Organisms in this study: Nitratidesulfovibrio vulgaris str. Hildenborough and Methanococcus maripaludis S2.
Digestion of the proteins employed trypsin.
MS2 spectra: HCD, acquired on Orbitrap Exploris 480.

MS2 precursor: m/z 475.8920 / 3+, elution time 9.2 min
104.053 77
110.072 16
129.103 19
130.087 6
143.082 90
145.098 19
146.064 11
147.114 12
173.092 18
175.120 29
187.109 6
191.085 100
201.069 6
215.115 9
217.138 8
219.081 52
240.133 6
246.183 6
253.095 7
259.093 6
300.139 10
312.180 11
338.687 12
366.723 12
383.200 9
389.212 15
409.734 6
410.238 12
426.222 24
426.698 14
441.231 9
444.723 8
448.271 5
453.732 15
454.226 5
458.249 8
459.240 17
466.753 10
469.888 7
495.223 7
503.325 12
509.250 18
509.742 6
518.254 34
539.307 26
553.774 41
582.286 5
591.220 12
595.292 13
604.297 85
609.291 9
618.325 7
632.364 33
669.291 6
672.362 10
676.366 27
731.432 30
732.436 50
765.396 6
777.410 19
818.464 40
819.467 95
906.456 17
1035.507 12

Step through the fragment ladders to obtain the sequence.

Taking the precursor at m/z 475.8920 with its charge of 3+, we get a neutral mass of 1424.654 Da.

Reading the y ions from the C-terminus, with water plus a proton (19.018) as the start:
y1 175.120: +156.102 = R
y2 312.180: +137.060 = H
y3 426.222: +114.042 = N
y4 539.307: +113.085 = L/I
y5 676.366: +137.059 = H
y6 777.410: +101.044 = T
y7 906.456: +129.046 = E
y8 1035.507: +129.051 = E
Step from the last y ion to MH+: 390.15 = a gap that this step does not resolve

From these steps alone: <390.15>EETHLNHR. Read L as L or I.

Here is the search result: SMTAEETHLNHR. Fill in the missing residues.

The gap of 390.15 is SMTA, calculated 390.157.
The peptide's calculated mass is 1424.647 Da.

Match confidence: near certain
Fragment matches: y1 +R 175.12, y2 +H 312.18, y3 +N 426.22, y4 +L 539.31, y5 +H 676.37, y5 2+ 338.69, y6 +T 777.41, y6 2+ 389.21, y7 +E 906.46, y7 2+ 453.73, y8 +E 1035.51, y8 2+ 518.25, y9 2+ +A 553.77, y10 2+ +T 604.30, b2 +SM 219.08, y7-H2O 2+ 444.72, y8-H2O 2+ 509.25, y8-NH3 2+ 509.74, y10-H2O 2+ 595.29, b2-H2O 201.07, a2 191.09, precursor-H2O 3+ 469.89, TA-CO internal 145.10, TA internal 173.09, EE internal 259.09, imm. M 104.05, imm. H 110.07